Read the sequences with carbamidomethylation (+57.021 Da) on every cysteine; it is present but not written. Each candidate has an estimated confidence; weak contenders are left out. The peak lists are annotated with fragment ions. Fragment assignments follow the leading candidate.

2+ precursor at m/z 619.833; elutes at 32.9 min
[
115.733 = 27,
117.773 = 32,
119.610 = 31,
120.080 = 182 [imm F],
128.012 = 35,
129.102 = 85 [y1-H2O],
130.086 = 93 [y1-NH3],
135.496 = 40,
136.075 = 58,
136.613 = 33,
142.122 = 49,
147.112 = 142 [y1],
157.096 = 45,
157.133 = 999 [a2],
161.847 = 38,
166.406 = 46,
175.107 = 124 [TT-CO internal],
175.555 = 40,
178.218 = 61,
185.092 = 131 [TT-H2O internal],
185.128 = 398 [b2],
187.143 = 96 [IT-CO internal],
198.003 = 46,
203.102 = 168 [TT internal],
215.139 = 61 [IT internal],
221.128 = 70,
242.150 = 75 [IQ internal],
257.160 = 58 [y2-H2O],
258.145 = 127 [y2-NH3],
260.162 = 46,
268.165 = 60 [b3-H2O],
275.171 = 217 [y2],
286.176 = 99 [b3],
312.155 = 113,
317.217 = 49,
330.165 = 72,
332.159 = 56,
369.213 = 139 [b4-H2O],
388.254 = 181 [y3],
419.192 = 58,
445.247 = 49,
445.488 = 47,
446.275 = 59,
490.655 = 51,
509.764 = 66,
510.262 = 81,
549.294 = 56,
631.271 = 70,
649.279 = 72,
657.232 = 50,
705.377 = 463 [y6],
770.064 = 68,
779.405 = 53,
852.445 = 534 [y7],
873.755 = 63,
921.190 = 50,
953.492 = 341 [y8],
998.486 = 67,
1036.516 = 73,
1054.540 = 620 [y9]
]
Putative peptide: AITTFSTEIQK
How sure: almost certain
Molecular formula: C55H91N13O19
Intensity explained: 73%
Bonds covered: 7 of 10
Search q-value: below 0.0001
Protein: Uncharacterized protein (Fjoh_4288, A5FBW9)
Protein positions: 139-149
Protein's organism: Flavobacterium johnsoniae
Residues whose order the peaks leave open: A1-I2, S6-E8

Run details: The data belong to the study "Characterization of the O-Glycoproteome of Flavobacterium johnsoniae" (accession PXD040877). The sample analysed here came from Flavobacterium johnsoniae UW101. Sample conditions: strain: UW101; extract: SDS-PAGE gel bands, trypsin digest. Digestion was done with trypsin. Instrument of acquisition: Orbitrap Fusion Lumos.